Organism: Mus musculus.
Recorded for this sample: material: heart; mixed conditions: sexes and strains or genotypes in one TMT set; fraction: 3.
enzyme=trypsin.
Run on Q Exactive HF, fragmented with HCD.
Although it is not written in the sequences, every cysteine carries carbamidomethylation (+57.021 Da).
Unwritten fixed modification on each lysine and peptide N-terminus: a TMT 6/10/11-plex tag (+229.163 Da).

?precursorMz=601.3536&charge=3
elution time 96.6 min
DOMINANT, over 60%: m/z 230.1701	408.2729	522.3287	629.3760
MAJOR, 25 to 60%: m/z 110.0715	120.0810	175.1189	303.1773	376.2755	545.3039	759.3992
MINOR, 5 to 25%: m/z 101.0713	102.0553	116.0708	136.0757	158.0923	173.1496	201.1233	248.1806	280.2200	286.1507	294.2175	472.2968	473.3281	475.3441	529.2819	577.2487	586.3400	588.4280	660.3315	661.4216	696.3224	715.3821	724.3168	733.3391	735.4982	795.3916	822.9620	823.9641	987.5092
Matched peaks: 175.1189 = y1 +R; 303.1773 = y2 +Q; 545.3039 = y4 +IE; 660.3315 = y5 +D; 759.3992 = y6 +V; 987.5092 = y8 +LD; 294.2175 = b1²⁺ +K; 408.2729 = b3²⁺ +ID; 522.3287 = b5²⁺ +LD; 629.3760 = b7²⁺ +VD; 158.0923 = y1-NH3; 286.1507 = y2-NH3; 101.0713 = immonium Q; 102.0553 = immonium E; 230.1701 = tag ion
Proposed peptides: {"KIDLDVDIEQR": 0.99}
Elemental formula: C73[13C]8H138N18[15N]2O25
Monoisotopic mass: 1801.0351 Da
Mass error: +2.1 ppm
Share of listed intensity explained: 61%
Cleavages seen: 7 of 10
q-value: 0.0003
Order not shown by the fragments: I2-D3, L4-D5, I8-E9